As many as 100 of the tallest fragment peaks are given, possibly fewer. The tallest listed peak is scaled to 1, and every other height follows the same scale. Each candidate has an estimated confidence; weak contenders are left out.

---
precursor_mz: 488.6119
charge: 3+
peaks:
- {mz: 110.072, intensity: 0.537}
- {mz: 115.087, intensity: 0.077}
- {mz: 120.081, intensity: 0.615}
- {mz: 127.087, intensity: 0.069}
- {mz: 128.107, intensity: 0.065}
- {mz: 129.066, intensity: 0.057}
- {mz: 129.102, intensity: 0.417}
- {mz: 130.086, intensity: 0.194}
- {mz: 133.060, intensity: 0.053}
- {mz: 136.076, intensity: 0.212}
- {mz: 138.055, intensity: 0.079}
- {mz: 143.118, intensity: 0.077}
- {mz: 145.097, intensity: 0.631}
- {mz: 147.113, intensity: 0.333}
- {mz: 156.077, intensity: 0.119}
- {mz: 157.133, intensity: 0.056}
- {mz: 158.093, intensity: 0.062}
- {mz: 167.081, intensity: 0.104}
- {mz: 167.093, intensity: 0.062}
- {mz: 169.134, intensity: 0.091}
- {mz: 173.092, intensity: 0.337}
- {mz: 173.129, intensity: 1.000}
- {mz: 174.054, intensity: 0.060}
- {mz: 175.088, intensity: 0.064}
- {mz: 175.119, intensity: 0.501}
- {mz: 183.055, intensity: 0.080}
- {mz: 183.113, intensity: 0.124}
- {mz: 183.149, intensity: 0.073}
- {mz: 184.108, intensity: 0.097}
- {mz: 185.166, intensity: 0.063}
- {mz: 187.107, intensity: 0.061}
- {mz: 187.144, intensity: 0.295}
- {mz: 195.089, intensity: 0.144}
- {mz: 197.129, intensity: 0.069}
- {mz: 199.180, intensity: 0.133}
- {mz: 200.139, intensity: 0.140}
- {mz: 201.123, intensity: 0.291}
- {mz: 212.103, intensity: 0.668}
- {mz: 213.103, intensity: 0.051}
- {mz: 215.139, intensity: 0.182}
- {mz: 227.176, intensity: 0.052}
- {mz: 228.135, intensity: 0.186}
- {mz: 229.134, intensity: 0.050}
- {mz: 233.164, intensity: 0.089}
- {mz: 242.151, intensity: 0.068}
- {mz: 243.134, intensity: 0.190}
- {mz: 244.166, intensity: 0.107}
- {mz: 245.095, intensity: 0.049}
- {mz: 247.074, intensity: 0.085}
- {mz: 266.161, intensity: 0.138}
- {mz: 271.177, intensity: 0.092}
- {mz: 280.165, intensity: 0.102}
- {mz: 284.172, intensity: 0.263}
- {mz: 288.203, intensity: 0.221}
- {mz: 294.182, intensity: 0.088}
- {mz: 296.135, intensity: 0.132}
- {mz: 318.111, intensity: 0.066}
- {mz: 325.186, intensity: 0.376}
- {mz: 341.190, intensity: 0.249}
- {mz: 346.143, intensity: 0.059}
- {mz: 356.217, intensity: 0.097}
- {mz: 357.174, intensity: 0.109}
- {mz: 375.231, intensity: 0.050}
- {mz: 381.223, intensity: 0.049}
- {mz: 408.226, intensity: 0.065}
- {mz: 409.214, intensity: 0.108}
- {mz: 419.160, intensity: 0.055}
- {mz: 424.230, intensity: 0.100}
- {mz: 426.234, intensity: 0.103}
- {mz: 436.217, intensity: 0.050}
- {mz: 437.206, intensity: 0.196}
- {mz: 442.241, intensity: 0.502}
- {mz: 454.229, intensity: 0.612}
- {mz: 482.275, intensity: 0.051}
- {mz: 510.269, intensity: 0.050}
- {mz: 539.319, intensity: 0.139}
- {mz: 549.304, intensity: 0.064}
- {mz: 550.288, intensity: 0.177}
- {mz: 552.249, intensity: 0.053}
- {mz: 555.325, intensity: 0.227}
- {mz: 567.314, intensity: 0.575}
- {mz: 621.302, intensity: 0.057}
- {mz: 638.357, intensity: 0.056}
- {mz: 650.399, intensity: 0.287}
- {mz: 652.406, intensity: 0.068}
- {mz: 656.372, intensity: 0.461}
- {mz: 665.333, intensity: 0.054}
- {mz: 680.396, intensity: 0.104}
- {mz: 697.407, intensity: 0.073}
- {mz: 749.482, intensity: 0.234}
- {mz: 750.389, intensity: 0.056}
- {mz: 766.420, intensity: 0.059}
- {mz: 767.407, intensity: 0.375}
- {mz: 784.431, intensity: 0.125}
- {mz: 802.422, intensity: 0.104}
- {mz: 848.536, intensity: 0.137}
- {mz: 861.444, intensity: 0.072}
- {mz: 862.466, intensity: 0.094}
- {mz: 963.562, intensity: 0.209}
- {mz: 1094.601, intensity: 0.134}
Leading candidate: PNLELLQTLTGHK (99%)
Calculated mass: 1462.8144 Da
Explained intensity: 44%
Cleavages seen: 11 of 12
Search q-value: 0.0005
From protein: Probable cytosolic iron-sulfur protein assembly protein Ciao1 (LOC118266746, A0A2H1WFC0)
Taxon: Spodoptera frugiperda
Matched peaks: 110.072 [imm(H)] | 129.102 [y1-H2O] | 130.086 [y1-NH3] | 147.113 [y1] | 184.108 [a2] | 212.103 [b2] | 266.161 [y2-H2O] | 284.172 [y2] | 296.135 [int. TGH] | 325.186 [b3] | 341.190 [y3] | 356.217 [int. LEL] | 357.174 [int. NLE] | 424.230 [y4-H2O] | 426.234 [a4] | 436.217 [b4-H2O] | 437.206 [b4-NH3] | 442.241 [y4] | 454.229 [b4] | 539.319 [a5] | 549.304 [b5-H2O] | 550.288 [b5-NH3] | 555.325 [y5] | 567.314 [b5] | 638.357 [y6-H2O] | 652.406 [a6] | 656.372 [y6] | 680.396 [b6] | 766.420 [y7-H2O] | 767.407 [y7-NH3] | 784.431 [y7]

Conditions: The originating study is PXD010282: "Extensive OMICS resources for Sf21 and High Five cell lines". Species in the dataset: Spodoptera frugiperda and Trichoplusia ni. The sample: strain: Sf21; material: cells; extract: tryptic peptides, high pH reversed-phase prefractionated; method: MaxQuant Andromeda peak list, HCD FTMS. Digestion was done with trypsin. Fragments with a clear isotope pattern were recalculated as singly charged ions.